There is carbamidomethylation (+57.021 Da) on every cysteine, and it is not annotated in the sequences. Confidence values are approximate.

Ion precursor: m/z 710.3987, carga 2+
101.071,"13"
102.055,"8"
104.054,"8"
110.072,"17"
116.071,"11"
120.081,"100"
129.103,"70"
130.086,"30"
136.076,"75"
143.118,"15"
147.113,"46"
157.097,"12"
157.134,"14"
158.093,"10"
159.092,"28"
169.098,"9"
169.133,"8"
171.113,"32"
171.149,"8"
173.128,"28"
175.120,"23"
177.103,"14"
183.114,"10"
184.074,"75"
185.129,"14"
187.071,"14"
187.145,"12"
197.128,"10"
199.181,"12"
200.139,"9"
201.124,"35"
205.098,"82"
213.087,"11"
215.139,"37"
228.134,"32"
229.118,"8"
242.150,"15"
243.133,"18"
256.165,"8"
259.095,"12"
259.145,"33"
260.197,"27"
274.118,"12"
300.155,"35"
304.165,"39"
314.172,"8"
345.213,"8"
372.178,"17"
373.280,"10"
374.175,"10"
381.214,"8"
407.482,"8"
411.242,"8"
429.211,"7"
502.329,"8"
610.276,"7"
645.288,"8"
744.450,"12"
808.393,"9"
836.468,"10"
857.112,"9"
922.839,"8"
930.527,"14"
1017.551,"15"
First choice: FGVVSWLEELLK - 0.99
Molecular formula: C69H106N14O18 | Precursor mass error: +1.3 ppm | Share of listed intensity explained: 40% | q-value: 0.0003 | Source protein: Ribosome biogenesis protein Urb1 (NCU16779, V5IMD8) | Residues: 1119-1130 | Protein's organism: Neurospora crassa | Precursor neutral mass: 1418.783 Da | Order not fixed by the main ion series: F1-G2, L7-E8
Matched peaks:
E immonium 102.055
F immonium 120.081
y1-H2O 129.103
y1-NH3 130.086
y1 147.113
W immonium 159.092
a2 177.103
b2 205.098
internal GVV 256.165
y2 260.197
b3 304.165
internal LEE 372.178
y3 373.280
internal WLE 429.211
y4 502.329
y6 744.450
y7 930.527
y8 1017.551

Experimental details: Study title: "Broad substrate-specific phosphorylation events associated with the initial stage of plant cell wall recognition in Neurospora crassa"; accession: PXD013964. Source organism: Neurospora crassa. Proteins were proteolysed with trypsin. Instrument of acquisition: Q Exactive.